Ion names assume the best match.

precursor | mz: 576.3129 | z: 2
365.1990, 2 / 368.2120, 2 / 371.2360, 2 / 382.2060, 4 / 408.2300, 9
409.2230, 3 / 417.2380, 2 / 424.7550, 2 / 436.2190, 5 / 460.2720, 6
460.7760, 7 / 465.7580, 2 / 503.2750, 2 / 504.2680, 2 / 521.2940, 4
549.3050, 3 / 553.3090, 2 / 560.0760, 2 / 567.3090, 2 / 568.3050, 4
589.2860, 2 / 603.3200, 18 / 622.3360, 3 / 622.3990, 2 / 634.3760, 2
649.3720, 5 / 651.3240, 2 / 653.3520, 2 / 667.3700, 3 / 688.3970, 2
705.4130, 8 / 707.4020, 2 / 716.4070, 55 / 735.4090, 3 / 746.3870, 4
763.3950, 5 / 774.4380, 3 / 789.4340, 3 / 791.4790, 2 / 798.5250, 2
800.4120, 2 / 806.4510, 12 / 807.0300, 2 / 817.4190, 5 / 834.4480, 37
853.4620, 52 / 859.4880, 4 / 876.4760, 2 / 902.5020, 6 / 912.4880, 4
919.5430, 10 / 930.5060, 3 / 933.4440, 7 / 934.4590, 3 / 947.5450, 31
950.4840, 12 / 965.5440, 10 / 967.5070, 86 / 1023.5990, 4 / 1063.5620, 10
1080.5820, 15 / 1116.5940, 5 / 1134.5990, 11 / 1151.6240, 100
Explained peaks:
* 408.2300 = a4
* 409.2230 = b7-NH3²⁺
* 436.2190 = b4
* 465.7580 = b8-NH3²⁺
* 521.2940 = int NHLR
* 549.3050 = b5
* 567.3090 = precursor-H2O²⁺
* 603.3200 = y4
* 688.3970 = b6-NH3
* 705.4130 = b6
* 716.4070 = y5
* 806.4510 = a7
* 817.4190 = b7-NH3
* 834.4480 = b7
* 853.4620 = y6
* 919.5430 = a8
* 930.5060 = b8-NH3
* 947.5450 = b8
* 950.4840 = y7-NH3
* 967.5070 = y7
* 1063.5620 = y8-NH3
* 1080.5820 = y8
* 1151.6240 = precursor
Rank 1: ALNHLREIW (0.99)
Mods: none; Precursor mass error: -11.7 ppm; Matched intensity: 77%; Bond coverage: 8 of 8; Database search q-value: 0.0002; Protein: Protein regulator of cytokinesis 1 (PRC1, O43663); Protein positions: 18-26; Precursor neutral mass: 1150.611 Da

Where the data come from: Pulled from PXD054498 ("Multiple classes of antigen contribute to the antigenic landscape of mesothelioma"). The material is from Homo sapiens. Prep note: protease digestion skipped. Acquisition instrument: Bruker Daltonics timsTOF series.